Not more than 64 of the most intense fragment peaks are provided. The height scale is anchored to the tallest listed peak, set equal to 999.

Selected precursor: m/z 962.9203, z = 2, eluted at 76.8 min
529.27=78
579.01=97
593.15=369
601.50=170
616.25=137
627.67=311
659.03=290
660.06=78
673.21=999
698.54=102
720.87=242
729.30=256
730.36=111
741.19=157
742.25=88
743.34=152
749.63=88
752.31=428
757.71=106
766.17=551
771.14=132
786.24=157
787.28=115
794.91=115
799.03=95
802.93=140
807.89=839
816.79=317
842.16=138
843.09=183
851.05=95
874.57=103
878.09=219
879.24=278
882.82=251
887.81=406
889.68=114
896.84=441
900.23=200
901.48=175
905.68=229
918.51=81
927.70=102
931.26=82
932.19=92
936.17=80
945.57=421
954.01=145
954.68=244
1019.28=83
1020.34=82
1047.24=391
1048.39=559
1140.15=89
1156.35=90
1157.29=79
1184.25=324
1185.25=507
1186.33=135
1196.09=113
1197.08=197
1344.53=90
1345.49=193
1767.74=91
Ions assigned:
| m/z | ion |
|---|---|
| 741.19 | y5 |
| 878.09 | y6 |
| 1196.09 | y10 |
| 698.54 | y12^2 |
| 529.27 | b3 |
| 616.25 | b4 |
| 729.30 | b5 |
| 786.24 | b6 |
| 843.09 | b7 |
| 900.23 | b8 |
| 1047.24 | b9 |
| 1184.25 | b10 |
| 1344.53 | b11 |
| 954.01 | parent-H2O^2 |
| 730.36 | b5 M+1 |
| 742.25 | y5 M+1 |
Putative peptide: (+229.16)-NANSLGGGFHC(+57.02)WTC(+57.02)D (confidence 99%)
Modifications: a TMT 6/10/11-plex tag on the N-terminus, carbamidomethylation on C11 and carbamidomethylation on C14
Molecular formula: C78[13C]4H118N23[15N]O26S2
Calculated mass: 1923.8195 Da
Precursor error: +3.4 ppm
Matched intensity: 20%
Precursor neutral mass: 1923.826 Da

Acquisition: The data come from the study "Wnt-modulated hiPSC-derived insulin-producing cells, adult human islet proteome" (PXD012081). The material is from Homo sapiens. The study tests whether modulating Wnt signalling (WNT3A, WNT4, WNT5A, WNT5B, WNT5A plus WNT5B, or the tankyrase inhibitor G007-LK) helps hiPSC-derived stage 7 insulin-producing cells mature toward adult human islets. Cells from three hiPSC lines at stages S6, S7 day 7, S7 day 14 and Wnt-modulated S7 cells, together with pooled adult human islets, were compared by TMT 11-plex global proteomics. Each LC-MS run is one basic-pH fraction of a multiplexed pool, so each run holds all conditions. Sample conditions: run type: fraction series; material: hiPSC-derived pancreatic endocrine cells and adult pancreatic islets (mixed in TMT pool); extract: basic pH reversed-phase peptide fraction. The protease used was trypsin. Peptides were fragmented with CID and the spectra were recorded on Orbitrap Fusion. Fragment tolerance: 0.5 m/z.